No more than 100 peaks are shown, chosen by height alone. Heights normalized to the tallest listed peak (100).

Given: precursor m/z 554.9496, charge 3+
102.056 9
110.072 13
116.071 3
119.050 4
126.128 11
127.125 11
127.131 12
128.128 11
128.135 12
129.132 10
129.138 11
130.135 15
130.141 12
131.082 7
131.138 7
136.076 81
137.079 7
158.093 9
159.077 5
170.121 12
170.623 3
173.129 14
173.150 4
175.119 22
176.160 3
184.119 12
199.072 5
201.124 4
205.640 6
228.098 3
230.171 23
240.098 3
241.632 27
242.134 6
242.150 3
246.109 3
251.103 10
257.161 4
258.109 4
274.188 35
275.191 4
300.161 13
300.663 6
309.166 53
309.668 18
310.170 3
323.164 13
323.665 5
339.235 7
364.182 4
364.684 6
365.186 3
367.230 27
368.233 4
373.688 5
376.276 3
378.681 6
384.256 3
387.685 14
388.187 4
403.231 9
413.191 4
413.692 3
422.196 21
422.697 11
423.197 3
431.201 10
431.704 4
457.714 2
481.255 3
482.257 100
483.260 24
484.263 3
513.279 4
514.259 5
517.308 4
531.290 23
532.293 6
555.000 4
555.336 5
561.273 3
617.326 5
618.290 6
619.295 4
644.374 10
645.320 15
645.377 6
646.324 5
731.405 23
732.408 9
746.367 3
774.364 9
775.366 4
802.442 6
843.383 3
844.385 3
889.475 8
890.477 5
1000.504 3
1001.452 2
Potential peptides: {"[TMT6plex]-HDYESASLQEVR": 0.99}
Mods: a TMT 6/10/11-plex tag on the N-terminus; Error: +3.5 ppm; Matched intensity: 81%; Protein: Alpha-actinin-3 (Actn3, O88990); Taxon: Mus musculus; Precursor neutral mass: 1661.827 Da
Interpreted peaks: immonium E = 102.056, immonium H = 110.072, reporter ion = 126.128, reporter ion = 127.125, reporter ion = 127.131, reporter ion = 128.128, reporter ion = 128.135, reporter ion = 129.132, reporter ion = 129.138, reporter ion = 130.135, reporter ion = 130.141, internal SA-28 = 131.082, reporter ion = 131.138, immonium Y = 136.076, immonium Y isotope = 137.079, y1-17 = 158.093, internal SA = 159.077, internal SL-28 = 173.129, y1 = 175.119, b1^2 = 184.119, internal SL = 201.124, internal SAS-18 = 228.098, intact tag = 230.171, internal QE-18 = 240.098, b2^2 = 241.632, b2^2 isotope = 242.134, internal LQ = 242.150, internal SAS = 246.109, y2-17 = 257.161, internal QE = 258.109, y2 = 274.188, y2 isotope = 275.191, b3^2 = 323.164, b3^2 isotope = 323.665, a1 = 339.235, b1 = 367.230, b1 isotope = 368.233, b4-18^2 = 378.681, b4^2 = 387.685, b4^2 isotope = 388.187, y3 = 403.231, b5-18^2 = 422.196, b5-18^2 isotope = 422.697, b5-18^2 2nd isotope = 423.197, b5^2 = 431.201, b5^2 isotope = 431.704, b6-18^2 = 457.714, b2 = 482.257, b2 isotope = 483.260, b2 2nd isotope = 484.263, y4-18 = 513.279, y4-17 = 514.259, y4 = 531.290, y4 isotope = 532.293, a3 = 617.326, y5 = 644.374, b3 = 645.320, y5 isotope = 645.377, b3 isotope = 646.324, y6 = 731.405, y6 isotope = 732.408, a4 = 746.367, b4 = 774.364, b4 isotope = 775.366, y7 = 802.442, b5-18 = 843.383, b5-18 isotope = 844.385, y8 = 889.475, y8 isotope = 890.477, y9-18 = 1000.504, b7-18 = 1001.452

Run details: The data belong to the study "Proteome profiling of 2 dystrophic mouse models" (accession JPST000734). The biological material was derived from Mus musculus. Sample conditions: strain: C57BL/6 background; material: tibialis anterior muscle; health: mixed: healthy and Duchenne muscular dystrophy models; time: 80 weeks of age; multiplexed genotypes: wild type, mdx, mdx52 (3 mice each); fraction: IEF fraction 54. The digest was prepared with trypsin. Mass spectrometer Q Exactive, fragmentation HCD.